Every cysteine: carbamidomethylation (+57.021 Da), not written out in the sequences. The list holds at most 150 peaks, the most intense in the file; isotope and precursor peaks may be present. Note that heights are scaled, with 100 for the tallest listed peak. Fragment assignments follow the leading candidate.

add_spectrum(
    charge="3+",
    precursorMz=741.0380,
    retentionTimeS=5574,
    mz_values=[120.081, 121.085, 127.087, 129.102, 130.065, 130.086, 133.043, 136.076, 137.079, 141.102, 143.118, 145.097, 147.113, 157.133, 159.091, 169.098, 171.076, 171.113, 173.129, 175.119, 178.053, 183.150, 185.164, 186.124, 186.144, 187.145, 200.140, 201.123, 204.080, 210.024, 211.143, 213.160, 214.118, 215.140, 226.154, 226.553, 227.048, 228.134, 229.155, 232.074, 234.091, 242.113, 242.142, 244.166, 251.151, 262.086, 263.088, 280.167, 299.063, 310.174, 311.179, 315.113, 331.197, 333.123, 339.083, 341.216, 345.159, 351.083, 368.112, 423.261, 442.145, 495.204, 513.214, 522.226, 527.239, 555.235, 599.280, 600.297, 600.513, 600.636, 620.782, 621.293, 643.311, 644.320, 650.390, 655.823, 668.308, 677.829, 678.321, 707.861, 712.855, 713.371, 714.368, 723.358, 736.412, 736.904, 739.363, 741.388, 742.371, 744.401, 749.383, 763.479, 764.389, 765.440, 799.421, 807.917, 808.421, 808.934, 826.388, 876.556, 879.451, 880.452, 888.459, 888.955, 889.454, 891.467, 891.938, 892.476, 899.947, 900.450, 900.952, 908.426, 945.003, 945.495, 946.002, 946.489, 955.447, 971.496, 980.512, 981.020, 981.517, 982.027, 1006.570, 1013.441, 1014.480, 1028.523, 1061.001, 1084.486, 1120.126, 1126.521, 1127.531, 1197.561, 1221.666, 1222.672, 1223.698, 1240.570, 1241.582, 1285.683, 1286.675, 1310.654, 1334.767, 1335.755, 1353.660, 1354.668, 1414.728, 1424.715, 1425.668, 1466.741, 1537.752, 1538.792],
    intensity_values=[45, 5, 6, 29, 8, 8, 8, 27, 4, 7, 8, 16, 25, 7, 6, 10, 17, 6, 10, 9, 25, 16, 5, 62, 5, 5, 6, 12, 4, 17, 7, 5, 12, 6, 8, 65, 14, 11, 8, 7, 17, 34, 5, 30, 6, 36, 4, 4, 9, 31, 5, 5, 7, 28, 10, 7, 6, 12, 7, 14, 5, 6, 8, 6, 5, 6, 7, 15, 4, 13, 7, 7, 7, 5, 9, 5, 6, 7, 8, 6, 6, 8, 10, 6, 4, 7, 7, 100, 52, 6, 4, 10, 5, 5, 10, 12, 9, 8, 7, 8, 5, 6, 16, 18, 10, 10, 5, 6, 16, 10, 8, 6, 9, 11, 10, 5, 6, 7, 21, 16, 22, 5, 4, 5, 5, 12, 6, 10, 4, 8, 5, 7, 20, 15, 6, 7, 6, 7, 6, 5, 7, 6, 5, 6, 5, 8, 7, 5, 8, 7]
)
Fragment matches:
- 147.113: y1 +K
- 310.174: y2 +Y
- 423.261: y3 +L
- 650.390: y5 +NI
- 763.479: y6 +L
- 876.556: y7 +L
- 1221.666: y10 +SEE
- 1334.767: y11 +L
- 736.412: y12^2 +H
- 888.459: y15^2 +CGS
- 945.003: y16^2 +I
- 980.512: y17^2 +A
- 262.086: b2 +TC
- 333.123: b3 +A
- 129.102: y1-H2O
- 130.086: y1-NH3
- 799.421: y14-H2O^2
- 879.451: y15-H2O^2
- 971.496: y17-H2O^2
- 315.113: b3-H2O
- 234.091: a2
- 341.216: internal-LLN
- 345.159: internal-CAI
- 133.043: imm. C(cam)
- 136.076: imm. Y
- 137.079: imm. Y isotope
- 263.088: b2 isotope
- 311.179: y2 isotope
- 888.955: y15^2 isotope
- 889.454: y15^2 2nd isotope
- 981.020: y17^2 isotope
- 981.517: y17^2 2nd isotope
- 982.027: y17^2 3rd isotope
- 1222.672: y10 isotope
Assignment: TCAICGSHLSEELLNILYK
Estimated confidence: 99%
Explained intensity: 28% | Bonds covered: 12 of 18 | Protein: Rad50/SbcC-type AAA domain-containing protein (Ferpe_0566, H9UB07) | Location: 355-373 | Taxon: Fervidobacterium pennivorans | Order not shown by the fragments: T1-C2, C5-S7, S10-E12, N15-I16

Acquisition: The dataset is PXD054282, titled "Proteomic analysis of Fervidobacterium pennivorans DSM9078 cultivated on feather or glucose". The sample under study is from Fervidobacterium pennivorans DSM 9078. Conditions of this sample: strain: DSM 9078; genome: CP003260. Cleaved with trypsin. What were the spectra measured on? Orbitrap Exploris 480.